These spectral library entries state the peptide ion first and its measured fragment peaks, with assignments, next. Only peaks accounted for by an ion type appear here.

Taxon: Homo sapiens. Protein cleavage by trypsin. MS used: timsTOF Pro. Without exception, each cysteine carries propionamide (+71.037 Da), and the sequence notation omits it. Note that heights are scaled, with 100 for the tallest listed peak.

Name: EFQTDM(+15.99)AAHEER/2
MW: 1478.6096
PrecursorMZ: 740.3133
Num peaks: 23
249.1242 16 a2
259.1090 14 b2-H2O
387.1650 19 b3-H2O
405.1724 14 b3
430.1952 19 y7^2
433.2029 90 y3
506.2261 21 b4
553.2352 28 y4-NH3
570.2673 73 y4
593.2563 50 y10-H2O^2
602.2588 39 y10^2
602.7570 54 y10^2 iso1
641.2986 55 y5
708.3144 55 prec-CH4SO^2
712.3356 37 y6
731.3051 100 prec-H2O^2
795.3755 31 y7-CH4SO
859.3650 40 y7
860.3696 41 y7 iso1
974.3976 37 y8
1011.4507 41 y9-CH4SO
1075.4408 65 y9
1139.4979 19 y10-CH4SO
ID confidence: 99%

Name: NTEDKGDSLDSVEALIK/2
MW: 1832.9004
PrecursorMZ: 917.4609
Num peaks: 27
260.1974 18 y2
327.1310 17 b3-H2O
373.2843 14 y3
444.3216 20 y4
460.1706 29 b4
571.2377 14 b5-NH3
573.3594 23 y5
588.2641 27 b5
622.2747 29 b12-H2O^2
645.2853 19 b6
687.8770 43 y13^2
695.8025 40 b13^2
731.3215 60 b14^2
745.3932 26 y14^2
745.8942 29 y14^2 iso1
759.4595 63 y7
760.3098 42 b7
787.8641 28 b15^2
809.9134 28 y15^2
829.3341 15 b8-H2O
860.4373 21 y16^2
874.4876 22 y8
908.4552 65 prec-H2O^2
908.9497 100 prec-NH3^2
1074.6017 23 y10
1075.4442 14 b10
1246.6511 60 y12
ID confidence: 99%